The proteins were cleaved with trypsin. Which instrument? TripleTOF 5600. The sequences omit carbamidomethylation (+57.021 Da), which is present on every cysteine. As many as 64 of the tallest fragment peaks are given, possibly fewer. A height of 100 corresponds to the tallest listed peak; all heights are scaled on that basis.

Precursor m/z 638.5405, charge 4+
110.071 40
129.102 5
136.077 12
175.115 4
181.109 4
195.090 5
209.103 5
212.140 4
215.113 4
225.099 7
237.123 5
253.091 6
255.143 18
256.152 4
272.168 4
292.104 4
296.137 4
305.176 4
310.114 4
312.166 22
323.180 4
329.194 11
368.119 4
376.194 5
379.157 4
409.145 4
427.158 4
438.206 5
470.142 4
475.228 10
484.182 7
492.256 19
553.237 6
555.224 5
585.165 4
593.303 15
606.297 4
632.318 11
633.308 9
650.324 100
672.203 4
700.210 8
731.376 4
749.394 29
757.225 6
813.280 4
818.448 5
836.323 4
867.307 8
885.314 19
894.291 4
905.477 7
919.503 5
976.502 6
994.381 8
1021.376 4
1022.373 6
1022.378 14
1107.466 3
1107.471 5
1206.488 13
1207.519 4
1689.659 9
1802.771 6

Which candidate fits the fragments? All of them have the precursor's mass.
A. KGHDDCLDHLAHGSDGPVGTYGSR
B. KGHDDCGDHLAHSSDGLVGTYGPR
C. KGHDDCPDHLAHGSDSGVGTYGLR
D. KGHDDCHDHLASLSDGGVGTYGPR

The answer is B.

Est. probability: 0.99
Peak labels: 110.071 is Imm-H; 136.077 is Imm-Y; 181.109 is int AH-CO; 209.103 is int AH; 225.099 is int HS; 253.091 is int HD; 255.143 is y(2)-NH3; 272.168 is y(2); 296.137 is int AHS; 305.176 is b(3)-H2O; 310.114 is int GHD; 312.166 is y(3)-NH3; 323.180 is b(3); 329.194 is y(3); 368.119 is int HDD; 379.157 is b(10)+++; 427.158 is int HSSD; 438.206 is b(4); 470.142 is int CGDH; 475.228 is y(4)-NH3; 492.256 is y(4); 553.237 is b(5); 593.303 is y(5); 632.318 is y(6)-H2O; 633.308 is y(6)-NH3; 650.324 is y(6); 731.376 is y(7)-H2O; 749.394 is y(7); 836.323 is b(16)-H2O++; 867.307 is b(8)-H2O; 885.314 is b(8); 919.503 is y(9); 994.381 is a(9); 1022.373 is b(9); 1206.488 is b(11); 1689.659 is b(16); 1802.771 is b(17)